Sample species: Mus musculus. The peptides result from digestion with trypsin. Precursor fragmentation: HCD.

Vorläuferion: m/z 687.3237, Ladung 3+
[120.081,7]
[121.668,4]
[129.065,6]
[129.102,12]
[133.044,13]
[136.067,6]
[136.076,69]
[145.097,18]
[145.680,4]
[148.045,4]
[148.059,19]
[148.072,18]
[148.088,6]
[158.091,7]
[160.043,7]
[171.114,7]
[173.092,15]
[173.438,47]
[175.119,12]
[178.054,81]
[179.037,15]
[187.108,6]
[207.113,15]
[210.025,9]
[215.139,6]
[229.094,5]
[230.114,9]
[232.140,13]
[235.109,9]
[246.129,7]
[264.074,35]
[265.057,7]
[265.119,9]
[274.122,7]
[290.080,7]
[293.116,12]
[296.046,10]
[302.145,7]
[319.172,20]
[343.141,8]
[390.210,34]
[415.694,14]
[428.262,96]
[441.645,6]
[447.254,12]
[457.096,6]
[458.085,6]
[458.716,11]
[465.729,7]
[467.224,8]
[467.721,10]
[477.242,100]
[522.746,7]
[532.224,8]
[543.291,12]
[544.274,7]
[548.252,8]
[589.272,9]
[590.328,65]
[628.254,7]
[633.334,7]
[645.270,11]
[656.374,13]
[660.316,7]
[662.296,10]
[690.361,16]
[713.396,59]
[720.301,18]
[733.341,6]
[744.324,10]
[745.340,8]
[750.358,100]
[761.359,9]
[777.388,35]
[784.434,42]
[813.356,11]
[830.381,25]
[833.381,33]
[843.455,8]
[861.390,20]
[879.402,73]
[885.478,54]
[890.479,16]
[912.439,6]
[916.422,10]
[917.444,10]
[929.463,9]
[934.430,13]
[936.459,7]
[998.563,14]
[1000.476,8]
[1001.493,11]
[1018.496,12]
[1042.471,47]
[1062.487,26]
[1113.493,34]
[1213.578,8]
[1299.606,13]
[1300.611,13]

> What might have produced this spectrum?
- TAFNNNVSVAYEC[Carbamidomethyl]LSASGR (near certain)

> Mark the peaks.
750.36 y7; 477.24 y5; 879.40 y8; 136.08 imm. Y; 590.33 y6; 1042.47 y9; 390.21 y4; 1113.49 y10; 830.38 b8-H2O; 319.17 y3; 861.39 y8-H2O; 145.10 a2; 207.11 internal AY-CO; 173.09 b2; 1300.61 y12 iso1; 1299.61 y12; 232.14 y2; 133.04 imm. C(cam); 293.12 internal YE; 1018.50 b10; 175.12 y1; 645.27 b6-NH3; 662.30 b6; 744.32 b7-NH3; 761.36 b7; 929.46 b9-H2O; 235.11 internal AY; 265.12 internal YE-CO; 548.25 b5; 1000.48 b10-H2O; 302.15 b3-H2O; 171.11 internal VA; 246.13 internal C[Carbamidomethyl]L-CO; 120.08 imm. F; 290.08 internal EC[Carbamidomethyl]; 158.09 y1-NH3; 274.12 internal C[Carbamidomethyl]L; 733.34 y7-NH3; 187.11 internal VS; 229.09 internal NN
Likely also present: KAC[Carbamidomethyl]GDSTLTQITAGLDPVGR (3+, m/z 687.35): 428.26 y4; 543.29 y5; 656.37 y6; 713.40 y7; 720.30 b7; 784.43 y8; 833.38 b8; 885.48 y9; 934.43 b9; 998.56 y10; 1062.49 b10